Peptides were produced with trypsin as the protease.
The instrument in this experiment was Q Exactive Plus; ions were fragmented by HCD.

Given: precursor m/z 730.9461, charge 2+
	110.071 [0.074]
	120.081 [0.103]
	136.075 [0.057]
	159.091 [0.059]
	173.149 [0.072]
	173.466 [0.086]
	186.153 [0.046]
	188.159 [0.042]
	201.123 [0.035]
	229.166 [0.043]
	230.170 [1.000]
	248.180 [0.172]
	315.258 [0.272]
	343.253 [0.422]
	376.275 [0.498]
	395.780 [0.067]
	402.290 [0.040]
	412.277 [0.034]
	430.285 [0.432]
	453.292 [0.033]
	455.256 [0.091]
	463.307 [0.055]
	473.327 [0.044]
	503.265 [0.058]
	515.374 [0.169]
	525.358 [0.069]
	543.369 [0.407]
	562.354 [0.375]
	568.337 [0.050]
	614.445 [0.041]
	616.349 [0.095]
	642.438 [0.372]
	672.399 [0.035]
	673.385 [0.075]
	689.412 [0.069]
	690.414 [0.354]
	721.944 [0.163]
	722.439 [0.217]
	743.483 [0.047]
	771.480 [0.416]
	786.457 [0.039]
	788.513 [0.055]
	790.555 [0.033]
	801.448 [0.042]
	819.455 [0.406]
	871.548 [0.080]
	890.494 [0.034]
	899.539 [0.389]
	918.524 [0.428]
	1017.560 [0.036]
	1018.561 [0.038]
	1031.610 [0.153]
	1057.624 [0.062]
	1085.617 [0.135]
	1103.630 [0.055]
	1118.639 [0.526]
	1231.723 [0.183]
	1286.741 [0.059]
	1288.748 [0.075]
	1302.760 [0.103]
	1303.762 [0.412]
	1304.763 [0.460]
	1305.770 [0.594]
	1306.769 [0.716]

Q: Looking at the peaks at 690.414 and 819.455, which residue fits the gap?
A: Difference 129.041, in line with glutamate (E) (residue mass 129.043).

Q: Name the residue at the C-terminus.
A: Lysine (K)

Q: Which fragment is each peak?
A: y1 376.275, y2 562.354, y3 690.414, y4 819.455, y5 918.524, y6 1031.610, y7 1118.639, b1 343.253, b2 430.285, b3 543.369, b4 642.438, b5 771.480, b6 899.539, b7 1085.617, y3-H2O 672.399, y3-NH3 673.385, y4-H2O 801.448, b2-H2O 412.277, b3-H2O 525.358, a1 315.258, a2 402.290, a3 515.374, a4 614.445, a5 743.483, a6 871.548, a7 1057.624, prec-H2O 2+ 721.944, prec-NH3 2+ 722.439, SI internal 201.123, immonium W 159.091, whole tag 230.170

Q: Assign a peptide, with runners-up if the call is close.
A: [TMT6plex]-LSIVEQWK[TMT6plex]
How sure: high, 99%
Alternative assignments: n/a

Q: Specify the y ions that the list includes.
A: y1, y2, y3, y4, y5, y6 and y7.

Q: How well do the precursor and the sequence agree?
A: Calc. m/z 730.9475, error -1.9 ppm.

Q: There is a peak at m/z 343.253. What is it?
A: The m/z 343.253 peak is b1, meaning the first residue (L), charge 1+.

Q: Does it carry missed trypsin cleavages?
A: Count: 0.